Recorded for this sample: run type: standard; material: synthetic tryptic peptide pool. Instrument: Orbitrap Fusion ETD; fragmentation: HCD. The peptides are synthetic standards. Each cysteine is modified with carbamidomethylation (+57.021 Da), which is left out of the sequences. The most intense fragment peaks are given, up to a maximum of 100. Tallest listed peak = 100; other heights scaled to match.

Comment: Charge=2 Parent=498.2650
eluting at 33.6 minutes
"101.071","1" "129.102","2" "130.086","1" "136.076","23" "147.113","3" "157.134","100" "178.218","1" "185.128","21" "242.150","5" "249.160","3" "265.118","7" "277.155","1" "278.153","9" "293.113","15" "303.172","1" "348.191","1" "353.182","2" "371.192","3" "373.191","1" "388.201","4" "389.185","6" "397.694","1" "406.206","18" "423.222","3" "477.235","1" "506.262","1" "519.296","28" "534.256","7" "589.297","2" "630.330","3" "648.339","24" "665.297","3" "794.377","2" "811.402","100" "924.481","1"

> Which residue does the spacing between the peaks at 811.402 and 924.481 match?
A residue mass of 113.084, that of leucine or isoleucine (L/I), matches the observed gap of 113.079.

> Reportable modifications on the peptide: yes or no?
No modification to report.

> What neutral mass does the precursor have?
994.515 Da. Working: subtract the proton mass 1.00728 from the m/z, then multiply by 2.

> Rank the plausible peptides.
AIYELQMK (prob. 0.99)

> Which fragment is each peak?
immonium Q	101.071
y1-H2O	129.102
y1-NH3	130.086
immonium Y	136.076
y1	147.113
a2	157.134
b2	185.128
int(LQ)	242.150
int(IY-CO)	249.160
int(YE-CO)	265.118
int(IY)	277.155
y2	278.153
int(YE)	293.113
b3	348.191
int(ELQ-H2O)	353.182
int(ELQ)	371.192
int(LQM)	373.191
y3-H2O	388.201
y3-NH3	389.185
y6-NH3²⁺	397.694
b4	477.235
y4	519.296
int(YELQ)	534.256
y5-H2O	630.330
y5	648.339
y6-NH3	794.377
y6	811.402
y7	924.481

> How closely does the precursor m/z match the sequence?
That is an error of -0.3 ppm, since the calculated m/z is 498.2652.

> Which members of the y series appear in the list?
y1, y2, y4, y5, y6 and y7.

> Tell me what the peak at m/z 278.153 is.
The peak at m/z 278.153 is y2: the last 2 residues (MK), charge 1+.

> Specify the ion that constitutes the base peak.
m/z 811.402 = y6; the last 6 residues (YELQMK), charge 1+.